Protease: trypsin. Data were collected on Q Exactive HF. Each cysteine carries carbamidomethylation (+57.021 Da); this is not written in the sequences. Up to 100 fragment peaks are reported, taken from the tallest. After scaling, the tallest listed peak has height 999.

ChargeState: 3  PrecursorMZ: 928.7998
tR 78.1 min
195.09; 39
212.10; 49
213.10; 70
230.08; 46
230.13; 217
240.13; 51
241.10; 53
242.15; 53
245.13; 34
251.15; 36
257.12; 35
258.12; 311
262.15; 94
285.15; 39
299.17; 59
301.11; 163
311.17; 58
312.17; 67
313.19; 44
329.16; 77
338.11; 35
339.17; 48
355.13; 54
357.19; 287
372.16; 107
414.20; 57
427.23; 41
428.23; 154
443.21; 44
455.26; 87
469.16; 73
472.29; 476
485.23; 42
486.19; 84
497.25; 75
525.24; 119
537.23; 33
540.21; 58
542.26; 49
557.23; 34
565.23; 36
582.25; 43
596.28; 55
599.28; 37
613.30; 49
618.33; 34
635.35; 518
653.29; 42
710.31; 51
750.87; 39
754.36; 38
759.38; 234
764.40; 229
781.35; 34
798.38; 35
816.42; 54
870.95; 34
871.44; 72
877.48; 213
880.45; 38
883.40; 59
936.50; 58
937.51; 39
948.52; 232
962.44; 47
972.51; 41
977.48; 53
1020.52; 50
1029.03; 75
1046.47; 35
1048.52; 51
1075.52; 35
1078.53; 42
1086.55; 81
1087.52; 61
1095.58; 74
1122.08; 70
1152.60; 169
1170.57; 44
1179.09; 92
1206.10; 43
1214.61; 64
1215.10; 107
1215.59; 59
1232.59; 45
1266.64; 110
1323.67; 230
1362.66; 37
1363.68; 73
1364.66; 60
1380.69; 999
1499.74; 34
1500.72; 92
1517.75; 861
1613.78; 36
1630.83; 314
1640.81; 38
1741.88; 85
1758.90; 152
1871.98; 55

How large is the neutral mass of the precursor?
Multiplying (m/z − 1.00728) by 3 gives a neutral mass of 2783.378 Da.

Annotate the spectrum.
195.09 (internal HG) | 230.08 (internal DN) | 230.13 (internal AW-CO) | 242.15 (internal LQ) | 245.13 (y2-NH3) | 251.15 (internal IH) | 257.12 (internal ANA) | 258.12 (internal AW) | 262.15 (y2) | 299.17 (internal NAL) | 301.11 (internal NAD) | 313.19 (internal ALQ) | 329.16 (internal AWA) | 357.19 (b3) | 414.20 (internal DNAL) | 428.23 (b4) | 443.21 (internal AWAN) | 455.26 (y4-NH3) | 472.29 (y4) | 525.24 (b5-NH3) | 596.28 (b6-NH3) | 618.33 (y5-NH3) | 635.35 (y5) | 750.87 (b15-H2O(2+)) | 759.38 (y14(2+)) | 764.40 (y6) | 870.95 (y16-H2O(2+)) | 871.44 (y16-NH3(2+)) | 877.48 (y7) | 936.50 (y17(2+)) | 948.52 (y8) | 1020.52 (y19-NH3(2+)) | 1029.03 (y19(2+)) | 1075.52 (b21(2+)) | 1086.55 (y20(2+)) | 1095.58 (y9) | 1122.08 (y21(2+)) | 1152.60 (y10) | 1170.57 (y22-NH3(2+)) | 1179.09 (y22(2+)) | 1206.10 (y23-NH3(2+)) | 1214.61 (y23(2+)) | 1215.10 (y23(2+) isotope) | 1266.64 (y11) | 1323.67 (y12) | 1362.66 (y13-H2O) | 1380.69 (y13) | 1499.74 (y14-H2O) | 1500.72 (b15-H2O) | 1517.75 (y14) | 1630.83 (y15) | 1741.88 (y16-NH3) | 1758.90 (y16) | 1871.98 (y17)

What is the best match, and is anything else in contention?
VAWANADNALQIHGGNGFALEYPISR [confident, 99%]

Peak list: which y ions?
y2, y4, y5, y6, y7, y8, y9, y10, y11, y12, y13, y14, y15, y16, y17, y19, y20, y21, y22 and y23.

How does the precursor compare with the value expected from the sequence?
The mass error is -0.1 ppm, as the calculated m/z is 928.7999.